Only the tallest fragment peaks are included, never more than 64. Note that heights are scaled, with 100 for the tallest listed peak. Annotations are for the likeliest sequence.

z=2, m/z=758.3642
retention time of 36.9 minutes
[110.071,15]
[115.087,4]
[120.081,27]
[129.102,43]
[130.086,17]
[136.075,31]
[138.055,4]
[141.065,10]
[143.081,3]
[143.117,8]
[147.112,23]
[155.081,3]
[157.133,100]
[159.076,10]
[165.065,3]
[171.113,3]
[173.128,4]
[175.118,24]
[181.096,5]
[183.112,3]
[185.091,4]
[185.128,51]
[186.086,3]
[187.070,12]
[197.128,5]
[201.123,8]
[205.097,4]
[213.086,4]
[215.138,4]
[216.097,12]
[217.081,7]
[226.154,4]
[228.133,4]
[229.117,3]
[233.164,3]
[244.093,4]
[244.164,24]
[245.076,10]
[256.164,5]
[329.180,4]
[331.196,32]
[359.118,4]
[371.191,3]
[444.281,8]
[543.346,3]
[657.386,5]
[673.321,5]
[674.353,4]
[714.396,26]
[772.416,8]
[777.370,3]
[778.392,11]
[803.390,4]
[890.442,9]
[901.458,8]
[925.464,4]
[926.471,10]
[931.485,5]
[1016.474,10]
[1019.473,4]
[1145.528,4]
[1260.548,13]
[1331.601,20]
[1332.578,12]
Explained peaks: 129.10 y1-H2O, 130.09 y1-NH3, 147.11 y1, 157.13 a2, 159.08 int. AD-CO, 173.13 int. LS-CO, 183.11 int. LS-H2O, 185.09 int. SP, 185.13 b2, 187.07 int. AD, 201.12 int. LS, 217.08 int. DE-CO, 226.15 y2-H2O, 244.16 y2, 245.08 int. DE, 256.16 b3, 331.20 y3, 359.12 int. EDN, 371.19 b4, 444.28 y4, 543.35 y5, 657.39 y6, 772.42 y7, 901.46 y8, 1016.47 y9, 1145.53 y10, 1260.55 y11, 1331.60 y12
Call: AIADEDEDNVLSPK (99%)
Theoretical neutral mass: 1514.7100 Da
Precursor error: +2.5 ppm
Intensity explained: 61%
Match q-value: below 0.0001
Taxon: Phaeodactylum tricornutum
Precursor neutral mass: 1514.714 Da

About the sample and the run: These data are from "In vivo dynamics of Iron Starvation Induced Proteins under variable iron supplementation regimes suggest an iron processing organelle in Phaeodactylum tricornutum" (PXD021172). The sample analysed here came from Phaeodactylum tricornutum. Sample conditions: material: cells. The protein sample was treated with trypsin for digestion. Measurements were performed with Q Exactive Plus as the instrument.